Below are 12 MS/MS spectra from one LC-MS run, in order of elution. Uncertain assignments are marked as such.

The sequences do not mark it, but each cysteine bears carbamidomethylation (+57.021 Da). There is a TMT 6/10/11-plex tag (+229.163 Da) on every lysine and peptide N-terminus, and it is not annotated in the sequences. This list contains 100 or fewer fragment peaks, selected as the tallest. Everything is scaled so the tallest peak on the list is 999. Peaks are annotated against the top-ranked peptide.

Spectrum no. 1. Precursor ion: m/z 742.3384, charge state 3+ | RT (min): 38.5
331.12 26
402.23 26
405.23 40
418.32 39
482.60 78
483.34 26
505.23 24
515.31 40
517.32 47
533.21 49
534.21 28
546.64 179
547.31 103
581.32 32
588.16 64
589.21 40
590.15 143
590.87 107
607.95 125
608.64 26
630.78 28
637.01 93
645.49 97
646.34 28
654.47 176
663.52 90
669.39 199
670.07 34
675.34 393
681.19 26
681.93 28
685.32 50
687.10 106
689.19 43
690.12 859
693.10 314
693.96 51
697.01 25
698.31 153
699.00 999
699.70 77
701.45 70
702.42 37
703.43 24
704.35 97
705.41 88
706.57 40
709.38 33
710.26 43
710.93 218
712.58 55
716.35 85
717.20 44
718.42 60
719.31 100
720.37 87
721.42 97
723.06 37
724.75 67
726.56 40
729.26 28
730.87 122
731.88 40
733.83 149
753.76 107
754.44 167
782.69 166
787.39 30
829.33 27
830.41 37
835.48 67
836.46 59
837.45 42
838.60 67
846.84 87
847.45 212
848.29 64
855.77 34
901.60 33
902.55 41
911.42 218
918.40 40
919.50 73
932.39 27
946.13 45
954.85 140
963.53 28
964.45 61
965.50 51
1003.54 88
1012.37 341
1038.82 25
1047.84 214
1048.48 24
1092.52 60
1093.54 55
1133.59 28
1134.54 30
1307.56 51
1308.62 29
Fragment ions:
405.23 → y4
533.21 → y5 +Q
719.31 → y7 +GE
847.45 → y8 +Q
918.40 → y9 +A
1133.59 → y11 +SQ
505.23 → b2 +M[+15.9949]Q
704.35 → b4 +AQ
835.48 → b5 +M
964.45 → b6 +Q[+0.9840]
1092.52 → b7 +Q
1307.56 → b9 +SQ
654.47 → b9 2+
690.12 → b10 2+ +A
753.76 → b11 2+ +Q
782.69 → b12 2+ +G
846.84 → b13 2+ +E
954.85 → b15 2+ +QS
1012.37 → b16 2+ +D
1047.84 → b17 2+ +A
829.33 → y8-H2O
645.49 → b9-H2O 2+
848.29 → y8 M+1
1308.62 → b9 M+1
First choice: M[+15.9949]QAQMQ[+0.9840]QSQAQGEQSDAL
ID confidence: 0.45
Lower-ranked matches: M[+15.9949]QAQ[+0.9840]MQQSQAQGEQSDAL, probability 0.20; M[+15.9949]QAQMQQ[+0.9840]SQAQGEQSDAL, probability 0.10; M[+15.9949]Q[+0.9840]AQMQQSQAQGEQSDAL, probability 0.05

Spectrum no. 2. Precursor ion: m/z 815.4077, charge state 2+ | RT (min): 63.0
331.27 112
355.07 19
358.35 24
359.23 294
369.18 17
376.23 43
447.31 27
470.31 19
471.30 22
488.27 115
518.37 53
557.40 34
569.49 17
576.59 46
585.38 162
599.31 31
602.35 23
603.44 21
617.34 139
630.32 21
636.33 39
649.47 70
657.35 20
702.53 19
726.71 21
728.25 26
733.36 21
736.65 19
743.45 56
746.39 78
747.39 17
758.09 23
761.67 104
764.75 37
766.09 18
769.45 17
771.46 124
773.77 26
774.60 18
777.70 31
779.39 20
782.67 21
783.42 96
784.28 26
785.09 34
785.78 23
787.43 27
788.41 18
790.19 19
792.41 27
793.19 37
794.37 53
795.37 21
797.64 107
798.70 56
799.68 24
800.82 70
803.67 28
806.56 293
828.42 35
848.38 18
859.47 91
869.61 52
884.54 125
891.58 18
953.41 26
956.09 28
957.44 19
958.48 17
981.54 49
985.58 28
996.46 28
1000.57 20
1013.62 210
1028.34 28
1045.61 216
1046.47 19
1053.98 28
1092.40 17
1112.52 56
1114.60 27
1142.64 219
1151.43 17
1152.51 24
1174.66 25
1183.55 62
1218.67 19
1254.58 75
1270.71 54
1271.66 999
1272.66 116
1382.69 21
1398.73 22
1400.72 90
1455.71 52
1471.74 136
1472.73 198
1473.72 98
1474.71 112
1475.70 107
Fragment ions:
488.27 → y4
617.34 → y5 +E
746.39 → y6 +E
859.47 → y7 +L
1045.61 → y8 +W
1174.66 → y9 +E
1271.66 → y10 +P
636.33 → y10 2+
359.23 → b1 +Q[+0.9840]
585.38 → b3 +PE
771.46 → b4 +W
884.54 → b5 +L
1013.62 → b6 +E
1142.64 → b7 +E
1270.71 → b8 +Q
1398.73 → b9 +Q
1455.71 → b10 +G
470.31 → y4-H2O
471.30 → y4-NH3
599.31 → y5-H2O
1254.58 → y10-NH3
996.46 → b6-NH3
331.27 → a1
557.40 → a3
743.45 → a4
985.58 → a6
1114.60 → a7
806.56 → precursor-H2O 2+
747.39 → y6 M+1
1046.47 → y8 M+1
1272.66 → y10 M+1
First choice: Q[+0.9840]PEWLEEQQGR
ID confidence: 0.99

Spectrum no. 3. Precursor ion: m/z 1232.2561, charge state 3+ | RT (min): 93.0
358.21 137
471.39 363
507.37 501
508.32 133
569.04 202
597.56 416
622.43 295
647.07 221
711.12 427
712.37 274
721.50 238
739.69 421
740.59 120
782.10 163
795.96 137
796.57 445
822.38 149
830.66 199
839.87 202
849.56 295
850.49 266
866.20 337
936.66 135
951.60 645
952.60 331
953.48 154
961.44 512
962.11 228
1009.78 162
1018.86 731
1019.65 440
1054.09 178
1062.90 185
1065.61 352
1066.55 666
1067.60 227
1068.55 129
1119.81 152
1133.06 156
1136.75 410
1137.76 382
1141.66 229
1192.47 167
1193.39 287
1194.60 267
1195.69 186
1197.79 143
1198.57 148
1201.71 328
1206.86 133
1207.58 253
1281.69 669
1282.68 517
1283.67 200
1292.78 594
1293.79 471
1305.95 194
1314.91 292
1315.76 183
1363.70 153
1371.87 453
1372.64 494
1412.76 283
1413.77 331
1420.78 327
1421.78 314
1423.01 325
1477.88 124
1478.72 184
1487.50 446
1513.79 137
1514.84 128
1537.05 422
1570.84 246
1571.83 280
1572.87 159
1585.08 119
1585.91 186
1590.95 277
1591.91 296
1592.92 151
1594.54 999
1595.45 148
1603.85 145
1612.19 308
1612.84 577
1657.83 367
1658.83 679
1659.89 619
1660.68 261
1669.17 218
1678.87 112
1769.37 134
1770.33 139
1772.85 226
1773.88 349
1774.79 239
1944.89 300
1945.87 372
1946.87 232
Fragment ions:
507.37 → y2 +MK
622.43 → y3 +D
721.50 → y4 +V
850.49 → y5 +E
951.60 → y6 +T
1066.55 → y7 +D
1281.69 → y9 +SQ
1412.76 → y10 +M
1513.79 → y11 +T
1570.84 → y12 +G
1657.83 → y13 +S
1772.85 → y14 +D
1944.89 → y16 +GD
1201.71 → y21 2+
1612.19 → y30 2+
1669.17 → y31 2+ +L
358.21 → b1 +Q
471.39 → b2 +L
712.37 → b5 +PGS
849.56 → b6 +H
936.66 → b7 +S
1065.61 → b8 +E
1136.75 → b9 +A
569.04 → b9 2+
597.56 → b10 2+ +G
1292.78 → b11 +V
647.07 → b11 2+
1591.91 → b14 +Q[+0.9840]GL
796.57 → b14 2+
1678.87 → b15 +S
961.44 → b18 2+ +AGD
1018.86 → b19 2+ +D
1062.90 → b20 2+ +S
1141.66 → b22 2+ +GT
1314.91 → b25 2+ +MSQ
1487.50 → b28 2+ +DTE
1537.05 → b29 2+ +V
1594.54 → b30 2+ +D
1413.77 → b27-H2O 2+
1423.01 → b27 2+ or y26 2+
508.32 → y2 M+1
952.60 → y6 M+1
1067.60 → y7 M+1
1282.68 → y9 M+1
1293.79 → b11 M+1
1514.84 → y11 M+1
1571.83 → y12 M+1
1592.92 → b14 M+1
1945.87 → y16 M+1
First choice: QLPGSHSEAGVQ[+0.9840]GLSAGDDSGTMSQDTEVDMK selected as M+1
ID confidence: 0.80
Lower-ranked matches: QLPGSHSEAGVQGLSAGDDSGTMSQDTEVDMK selected as M+2, probability 0.10

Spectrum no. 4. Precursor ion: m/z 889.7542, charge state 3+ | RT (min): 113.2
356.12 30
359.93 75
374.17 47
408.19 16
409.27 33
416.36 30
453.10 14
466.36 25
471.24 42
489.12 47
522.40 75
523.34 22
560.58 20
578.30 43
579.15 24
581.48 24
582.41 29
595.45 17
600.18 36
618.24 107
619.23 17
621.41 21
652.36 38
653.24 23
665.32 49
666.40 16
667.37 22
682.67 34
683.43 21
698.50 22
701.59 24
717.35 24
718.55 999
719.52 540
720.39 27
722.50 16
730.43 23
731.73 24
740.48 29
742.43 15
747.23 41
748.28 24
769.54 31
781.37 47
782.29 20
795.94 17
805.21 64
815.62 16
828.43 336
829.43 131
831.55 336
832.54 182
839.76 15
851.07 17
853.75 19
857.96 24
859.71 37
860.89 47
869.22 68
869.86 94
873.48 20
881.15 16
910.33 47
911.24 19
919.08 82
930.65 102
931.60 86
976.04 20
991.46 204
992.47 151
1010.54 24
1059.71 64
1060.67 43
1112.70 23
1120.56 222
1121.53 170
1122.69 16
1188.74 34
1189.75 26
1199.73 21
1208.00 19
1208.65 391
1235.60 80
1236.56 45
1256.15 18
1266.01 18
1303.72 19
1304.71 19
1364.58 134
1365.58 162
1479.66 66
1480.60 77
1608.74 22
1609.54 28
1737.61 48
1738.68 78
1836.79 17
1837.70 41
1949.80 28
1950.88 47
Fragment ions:
409.27 → y3 +RPH
522.40 → y4 +L
621.41 → y5 +V
718.55 → y6 +P
359.93 → y6 2+
831.55 → y7 +L
416.36 → y7 2+
930.65 → y8 +V
1059.71 → y9 +E
1188.74 → y10 +E
1303.72 → y11 +D
652.36 → y11 2+
578.30 → b3 +STC
665.32 → b4 +S
828.43 → b5 +Y
991.46 → b6 +Y
1120.56 → b7 +E
1235.60 → b8 +D
618.24 → b8 2+
1364.58 → b9 +E
1479.66 → b10 +D
740.48 → b10 2+
1608.74 → b11 +E
1737.61 → b12 +E
1836.79 → b13 +V
919.08 → b13 2+
1949.80 → b14 +L
523.34 → y4 M+1
666.40 → b4 M+1
719.52 → y6 M+1
829.43 → b5 M+1
832.54 → y7 M+1
992.47 → b6 M+1
1060.67 → y9 M+1
1121.53 → b7 M+1
1189.75 → y10 M+1
1236.56 → b8 M+1
1304.71 → y11 M+1
First choice: STCSYYEDEDEEVLPVLRPH
ID confidence: 0.99

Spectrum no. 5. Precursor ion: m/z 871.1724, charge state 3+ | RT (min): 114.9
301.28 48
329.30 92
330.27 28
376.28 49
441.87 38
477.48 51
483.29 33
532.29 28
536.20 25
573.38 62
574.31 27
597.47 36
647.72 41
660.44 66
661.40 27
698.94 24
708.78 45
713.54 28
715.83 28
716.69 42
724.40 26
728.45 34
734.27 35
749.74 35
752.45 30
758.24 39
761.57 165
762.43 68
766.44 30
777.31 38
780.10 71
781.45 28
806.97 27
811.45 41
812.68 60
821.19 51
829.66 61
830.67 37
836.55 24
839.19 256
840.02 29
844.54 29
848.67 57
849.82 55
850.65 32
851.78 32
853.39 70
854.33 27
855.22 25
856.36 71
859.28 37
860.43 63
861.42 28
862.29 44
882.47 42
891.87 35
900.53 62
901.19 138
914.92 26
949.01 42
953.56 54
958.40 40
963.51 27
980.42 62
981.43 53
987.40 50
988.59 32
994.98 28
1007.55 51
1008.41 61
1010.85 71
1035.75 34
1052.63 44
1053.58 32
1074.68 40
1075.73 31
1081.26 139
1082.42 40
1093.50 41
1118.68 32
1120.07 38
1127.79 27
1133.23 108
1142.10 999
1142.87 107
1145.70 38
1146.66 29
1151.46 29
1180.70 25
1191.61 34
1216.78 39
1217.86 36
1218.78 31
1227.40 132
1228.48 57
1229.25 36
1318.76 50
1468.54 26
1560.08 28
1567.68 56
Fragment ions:
376.28 → y1 +K
532.29 → y2 +R
728.45 → y4 +PV
1074.68 → y8
1145.70 → y9 +A
1216.78 → y10 +A
780.10 → y13 2+ +QLT
900.53 → y16 2+ +AAV
1142.10 → y21 2+
761.57 → y21 3+
329.30 → b1 +V
483.29 → b3 +PG
597.47 → b4 +N
953.56 → b8
1052.63 → b9 +V
1180.70 → b10 +Q
301.28 → a1
1053.58 → b9 M+1
1075.73 → y8 M+1
1146.66 → y9 M+1
1217.86 → y10 M+1
First choice: VPGNVDAAVQLTAASGTTPVRK selected as M+1
ID confidence: 0.99

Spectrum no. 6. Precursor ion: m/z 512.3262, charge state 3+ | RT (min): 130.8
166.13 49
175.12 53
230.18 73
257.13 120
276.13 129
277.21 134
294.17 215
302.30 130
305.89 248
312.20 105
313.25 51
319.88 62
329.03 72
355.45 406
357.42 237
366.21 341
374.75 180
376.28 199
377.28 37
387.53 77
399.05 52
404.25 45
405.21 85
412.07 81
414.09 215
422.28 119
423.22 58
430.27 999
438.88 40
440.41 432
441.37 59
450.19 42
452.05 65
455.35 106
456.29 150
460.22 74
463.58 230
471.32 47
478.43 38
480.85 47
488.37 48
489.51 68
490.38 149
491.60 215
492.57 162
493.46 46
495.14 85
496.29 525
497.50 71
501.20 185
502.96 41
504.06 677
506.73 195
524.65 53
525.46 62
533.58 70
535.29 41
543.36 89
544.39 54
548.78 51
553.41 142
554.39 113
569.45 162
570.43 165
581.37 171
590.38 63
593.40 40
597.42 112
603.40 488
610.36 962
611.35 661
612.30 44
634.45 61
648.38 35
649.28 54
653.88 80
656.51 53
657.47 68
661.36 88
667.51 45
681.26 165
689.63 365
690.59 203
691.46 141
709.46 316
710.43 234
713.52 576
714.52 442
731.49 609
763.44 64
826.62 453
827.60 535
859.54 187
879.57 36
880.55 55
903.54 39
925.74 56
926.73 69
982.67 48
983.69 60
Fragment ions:
175.12 → y1 +R
312.20 → y2 +H
553.41 → y4 +LQ
277.21 → y4 2+
610.36 → y5 +G
305.89 → y5 2+
709.46 → y6 +V
355.45 → y6 2+
412.07 → y7 2+ +L
879.57 → y8 +G
543.36 → b3 +VIT
656.51 → b4 +L
713.52 → b5 +G
826.62 → b6 +L
414.09 → b6 2+
925.74 → b7 +V
463.58 → b7 2+
982.67 → b8 +G
681.26 → b11 2+ +LQH
422.28 → y3-H2O
593.40 → y5-NH3
294.17 → y2-H2O or y8 3+
440.41 → y8 2+ or y3
603.40 → b10-H2O 2+ or y11 2+
First choice: VITLGLVGLQHR
ID confidence: 0.99

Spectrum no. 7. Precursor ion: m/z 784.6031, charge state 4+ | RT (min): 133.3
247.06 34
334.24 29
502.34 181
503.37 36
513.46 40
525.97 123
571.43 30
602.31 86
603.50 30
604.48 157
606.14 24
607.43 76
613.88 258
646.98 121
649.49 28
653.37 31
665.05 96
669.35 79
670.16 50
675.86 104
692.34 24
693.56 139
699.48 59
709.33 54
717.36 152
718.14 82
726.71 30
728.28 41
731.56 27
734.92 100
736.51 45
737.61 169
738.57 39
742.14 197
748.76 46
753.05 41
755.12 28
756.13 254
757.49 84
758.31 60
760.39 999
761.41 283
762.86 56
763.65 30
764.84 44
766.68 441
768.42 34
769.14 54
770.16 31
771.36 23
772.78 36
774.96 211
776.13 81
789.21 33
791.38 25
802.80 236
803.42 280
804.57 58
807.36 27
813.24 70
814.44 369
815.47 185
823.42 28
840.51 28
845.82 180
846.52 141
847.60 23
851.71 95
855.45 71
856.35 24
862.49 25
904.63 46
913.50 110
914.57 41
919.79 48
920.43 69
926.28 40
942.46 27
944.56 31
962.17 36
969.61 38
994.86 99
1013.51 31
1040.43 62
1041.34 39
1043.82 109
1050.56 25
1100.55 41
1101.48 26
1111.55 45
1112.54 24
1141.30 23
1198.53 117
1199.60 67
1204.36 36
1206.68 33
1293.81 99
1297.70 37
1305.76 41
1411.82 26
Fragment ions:
502.34 → y4
669.35 → y5 +S[+79.9663]
1040.43 → y8 +NAW
1111.55 → y9 +A
1198.53 → y10 +S
1297.70 → y11 +V
766.68 → y13 2+ +PH
904.63 → y15 2+ +FE
962.17 → y16 2+ +D
1043.82 → y17 2+ +Y
774.96 → y19 3+ +VH
602.31 → b3 +DQE
699.48 → b4 +P
814.44 → b5 +D
913.50 → b6 +V
1050.56 → b7 +H
525.97 → b7 2+
665.05 → b9 2+ +YD
802.80 → b11 2+ +FE
851.71 → b12 2+ +P
613.88 → b13 3+ +H
969.61 → b14 2+ +V
646.98 → b14 3+
675.86 → b15 3+ +S
737.61 → b17 3+ +AN
1141.30 → b18 2+ +A
571.43 → y5-H3PO4
942.46 → y8-H3PO4
1013.51 → y9-H3PO4
1100.55 → y10-H3PO4
717.36 → y13-H3PO4 2+
994.86 → y17-H3PO4 2+
742.14 → y18 3+ or y19-H3PO4 3+
757.49 → y6-H3PO4 or y13-H2O 2+
760.39 → precursor-H3PO4 4+
503.37 → y4 M+1
603.50 → b3 M+1
815.47 → b5 M+1
914.57 → b6 M+1
1041.34 → y8 M+1
1101.48 → y10-H3PO4 M+1
First choice: DQEPDVHYDFEPHVSANAWS[+79.9663]PVMR
ID confidence: 0.98

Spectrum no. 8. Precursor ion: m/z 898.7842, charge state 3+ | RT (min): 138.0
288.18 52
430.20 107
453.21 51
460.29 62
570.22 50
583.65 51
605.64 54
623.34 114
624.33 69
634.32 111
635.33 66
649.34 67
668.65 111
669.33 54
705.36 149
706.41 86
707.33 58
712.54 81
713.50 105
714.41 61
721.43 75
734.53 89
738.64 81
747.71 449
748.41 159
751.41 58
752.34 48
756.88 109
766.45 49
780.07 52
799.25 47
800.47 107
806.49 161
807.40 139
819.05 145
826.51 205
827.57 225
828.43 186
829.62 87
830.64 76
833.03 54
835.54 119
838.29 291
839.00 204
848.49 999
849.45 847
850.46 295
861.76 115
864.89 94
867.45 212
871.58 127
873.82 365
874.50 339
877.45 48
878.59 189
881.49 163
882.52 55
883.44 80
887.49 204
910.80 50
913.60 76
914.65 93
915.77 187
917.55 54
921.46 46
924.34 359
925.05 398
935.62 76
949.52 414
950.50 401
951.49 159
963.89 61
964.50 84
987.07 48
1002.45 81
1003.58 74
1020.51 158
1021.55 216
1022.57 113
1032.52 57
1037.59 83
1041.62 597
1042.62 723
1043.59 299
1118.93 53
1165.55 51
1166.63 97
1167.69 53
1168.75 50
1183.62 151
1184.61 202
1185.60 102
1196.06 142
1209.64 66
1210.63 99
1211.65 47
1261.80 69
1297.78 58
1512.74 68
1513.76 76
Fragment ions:
288.18 → y2 +IR
460.29 → y4 +GD
623.34 → y5 +Y
751.41 → y7 +GA
848.49 → y8 +P
949.52 → y9 +T
1020.51 → y10 +A
1183.62 → y11 +Y
827.57 → y17 2+
430.20 → b2 +AE
713.50 → b4 +PW
826.51 → b5 +L
913.60 → b6 +S
1041.62 → b7 +Q
1209.64 → b9 +PA
756.88 → b13 2+
838.29 → b14 2+ +Y
873.82 → b15 2+ +A
924.34 → b16 2+ +T
1002.45 → y10-H2O
1165.55 → y11-H2O
1166.63 → y11-NH3
747.71 → b13-H2O 2+
734.53 → y15-H2O 2+ or y7-NH3
714.41 → b4 M+1
1167.69 → y11-NH3 M+1
First choice: AEPWLSQPASGSAYATPGAYGDIR
ID confidence: 0.99

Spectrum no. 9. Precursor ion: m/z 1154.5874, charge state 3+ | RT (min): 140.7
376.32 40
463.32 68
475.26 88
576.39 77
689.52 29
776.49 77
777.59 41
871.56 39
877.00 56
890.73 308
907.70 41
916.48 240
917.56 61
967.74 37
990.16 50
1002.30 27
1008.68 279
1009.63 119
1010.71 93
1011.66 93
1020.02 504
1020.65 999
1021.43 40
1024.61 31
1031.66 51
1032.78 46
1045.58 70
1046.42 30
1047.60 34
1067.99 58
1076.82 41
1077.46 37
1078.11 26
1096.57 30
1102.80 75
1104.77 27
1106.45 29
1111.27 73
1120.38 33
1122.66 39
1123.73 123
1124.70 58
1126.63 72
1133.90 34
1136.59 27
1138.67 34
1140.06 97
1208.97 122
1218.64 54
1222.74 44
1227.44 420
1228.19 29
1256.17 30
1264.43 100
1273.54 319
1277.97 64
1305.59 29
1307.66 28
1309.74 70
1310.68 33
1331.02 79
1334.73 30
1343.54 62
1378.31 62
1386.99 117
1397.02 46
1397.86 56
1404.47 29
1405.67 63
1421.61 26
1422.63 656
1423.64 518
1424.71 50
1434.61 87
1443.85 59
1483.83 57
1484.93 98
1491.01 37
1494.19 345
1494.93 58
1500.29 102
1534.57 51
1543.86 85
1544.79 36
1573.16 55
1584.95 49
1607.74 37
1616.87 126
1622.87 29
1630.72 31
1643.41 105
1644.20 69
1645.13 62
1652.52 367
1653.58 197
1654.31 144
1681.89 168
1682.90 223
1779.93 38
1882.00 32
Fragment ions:
376.32 → y1 +K
463.32 → y2 +S
576.39 → y3 +L
689.52 → y4 +L
776.49 → y5 +S
907.70 → y6 +M
1008.68 → y7 +T
1123.73 → y8 +D
1222.74 → y9 +V
1309.74 → y10 +S
1483.83 → y12 +SS
1584.95 → y13 +T
1681.89 → y14 +P
1020.02 → y15 2+ +K
1208.97 → y18 2+ +MMD
1273.54 → y19 2+ +E
1494.19 → y23 2+
475.26 → b3 +SGT
990.16 → b14 2+
1227.44 → b19 2+
1443.85 → b23 2+
1500.29 → b24 2+ +L
1543.86 → b25 2+ +S
1264.43 → y19-H2O 2+
1405.67 → b11-H2O
1434.61 → b23-H2O 2+
890.73 → b12 2+ or y6-NH3
1386.99 → b22 2+ or y21-NH3 2+
777.59 → y5 M+1
1009.63 → y7 M+1
1124.70 → y8 M+1
1310.68 → y10 M+1
First choice: SGTPTQ[+0.9840]DEMMDKPTSSSVDTMSLLSK
ID confidence: 0.65
Lower-ranked matches: SGTPTQDEMMDKPTSSSVDTMSLLSK selected as M+1, probability 0.25

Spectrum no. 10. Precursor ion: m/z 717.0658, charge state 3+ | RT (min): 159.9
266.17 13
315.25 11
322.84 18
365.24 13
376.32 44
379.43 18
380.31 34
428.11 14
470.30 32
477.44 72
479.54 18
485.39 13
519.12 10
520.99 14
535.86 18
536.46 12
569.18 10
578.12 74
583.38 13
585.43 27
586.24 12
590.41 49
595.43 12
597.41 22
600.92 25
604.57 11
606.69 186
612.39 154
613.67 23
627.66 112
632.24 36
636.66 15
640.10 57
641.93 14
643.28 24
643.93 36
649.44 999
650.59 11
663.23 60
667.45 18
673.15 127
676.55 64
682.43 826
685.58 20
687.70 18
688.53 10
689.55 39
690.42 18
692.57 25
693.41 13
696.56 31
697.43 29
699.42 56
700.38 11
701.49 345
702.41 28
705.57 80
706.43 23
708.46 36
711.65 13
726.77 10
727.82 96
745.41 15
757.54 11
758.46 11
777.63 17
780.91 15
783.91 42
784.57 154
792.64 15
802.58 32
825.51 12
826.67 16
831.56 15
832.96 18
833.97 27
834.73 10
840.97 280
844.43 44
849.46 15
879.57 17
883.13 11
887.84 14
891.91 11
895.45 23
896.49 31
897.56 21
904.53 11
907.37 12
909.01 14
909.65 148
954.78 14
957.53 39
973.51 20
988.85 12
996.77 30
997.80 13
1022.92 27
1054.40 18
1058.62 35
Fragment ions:
470.30 → y4
896.49 → y8
627.66 → b9 2+
727.82 → b11 2+ +AE
783.91 → b12 2+ +L
840.97 → b13 2+ +L
606.69 → b14 3+ +H
649.44 → b15 3+ +Q
682.43 → b16 3+ +V
897.56 → y8 M+1
First choice: REEIPVSNVAELLHQVS
ID confidence: 0.99

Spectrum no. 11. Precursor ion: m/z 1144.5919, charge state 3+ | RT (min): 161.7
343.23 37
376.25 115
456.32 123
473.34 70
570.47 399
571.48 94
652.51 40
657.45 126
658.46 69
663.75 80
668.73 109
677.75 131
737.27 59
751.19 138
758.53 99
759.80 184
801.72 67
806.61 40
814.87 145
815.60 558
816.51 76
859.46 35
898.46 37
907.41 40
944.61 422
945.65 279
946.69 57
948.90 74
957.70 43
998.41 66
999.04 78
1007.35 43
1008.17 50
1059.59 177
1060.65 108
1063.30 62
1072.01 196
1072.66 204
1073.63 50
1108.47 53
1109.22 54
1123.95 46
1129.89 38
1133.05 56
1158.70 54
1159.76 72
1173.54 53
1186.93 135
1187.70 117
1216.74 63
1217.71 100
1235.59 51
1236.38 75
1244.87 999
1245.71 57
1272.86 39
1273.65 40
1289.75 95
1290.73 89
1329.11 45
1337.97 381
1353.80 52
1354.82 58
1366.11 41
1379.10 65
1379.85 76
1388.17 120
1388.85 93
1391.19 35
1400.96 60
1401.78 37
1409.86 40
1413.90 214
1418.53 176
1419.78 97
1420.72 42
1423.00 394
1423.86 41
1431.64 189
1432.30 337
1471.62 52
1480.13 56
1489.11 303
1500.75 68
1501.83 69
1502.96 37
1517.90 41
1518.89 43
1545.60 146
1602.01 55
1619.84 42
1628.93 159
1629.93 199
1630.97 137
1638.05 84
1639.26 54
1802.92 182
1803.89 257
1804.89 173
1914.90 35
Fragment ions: no assignments
First choice: unidentified

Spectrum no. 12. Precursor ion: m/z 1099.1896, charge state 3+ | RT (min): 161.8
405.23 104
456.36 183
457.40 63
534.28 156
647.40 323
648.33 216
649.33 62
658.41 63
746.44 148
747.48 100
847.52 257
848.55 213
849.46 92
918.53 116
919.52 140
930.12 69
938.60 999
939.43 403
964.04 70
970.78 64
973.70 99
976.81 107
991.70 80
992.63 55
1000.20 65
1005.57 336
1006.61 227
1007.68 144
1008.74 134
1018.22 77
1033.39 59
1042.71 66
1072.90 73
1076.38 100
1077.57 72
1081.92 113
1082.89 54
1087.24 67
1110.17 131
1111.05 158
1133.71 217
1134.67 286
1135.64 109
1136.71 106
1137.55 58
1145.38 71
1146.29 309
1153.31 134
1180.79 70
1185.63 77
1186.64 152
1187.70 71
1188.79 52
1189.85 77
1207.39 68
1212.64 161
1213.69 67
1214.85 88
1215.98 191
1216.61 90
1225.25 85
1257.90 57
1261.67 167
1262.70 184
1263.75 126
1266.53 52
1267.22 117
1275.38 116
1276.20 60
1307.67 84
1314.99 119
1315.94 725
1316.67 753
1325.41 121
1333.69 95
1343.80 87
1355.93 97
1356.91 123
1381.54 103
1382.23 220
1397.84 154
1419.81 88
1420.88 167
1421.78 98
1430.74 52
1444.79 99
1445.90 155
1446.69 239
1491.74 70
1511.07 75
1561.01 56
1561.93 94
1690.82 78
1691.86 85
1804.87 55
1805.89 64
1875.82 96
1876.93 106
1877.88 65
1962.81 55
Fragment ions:
405.23 → y3 +ETR
534.28 → y4 +E
647.40 → y5 +L
746.44 → y6 +V
847.52 → y7 +T
918.53 → y8 +A
1005.57 → y9 +S
1133.71 → y11 +GA
1261.67 → y12 +Q
1419.81 → y14 +SA
456.36 → b2 +LI
1186.64 → b9
1444.79 → b11 +EE
1690.82 → b13 +DM
1804.87 → b14 +N
1875.82 → b15 +A
938.60 → b15 2+
1081.92 → b18 2+ +SAQ
1110.17 → b19 2+ +G
1275.38 → b23 2+
1381.54 → b25 2+ +VL
1445.90 → b26 2+ +E
1561.01 → b28 2+ +ET
1315.94 → b24-H2O 2+
457.40 → b2 M+1
1006.61 → y9 M+1
1187.70 → b9 M+1
1691.86 → b13 M+1
1805.89 → b14 M+1
1876.93 → b15 M+1
First choice: LIGPSCDN[+0.9840]VEEDMNASAQGASATVLEETR selected as M+1
ID confidence: 0.90

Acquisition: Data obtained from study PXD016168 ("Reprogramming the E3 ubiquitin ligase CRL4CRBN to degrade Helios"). Species of origin: Homo sapiens. The sample: run type: fraction series; strain: Jurkat; material: cells; health: T-cell acute lymphoblastic leukemia cell line; time: 4 hours; tmt channels: vehicle (DMSO) x3, ALV1 1 µM, ALV2 1 µM; fraction: 10. The enzyme used for digestion was trypsin. Run on Orbitrap Fusion Lumos, fragmented with CID. Low-resolution MS/MS; allow 0.5 m/z on fragment masses.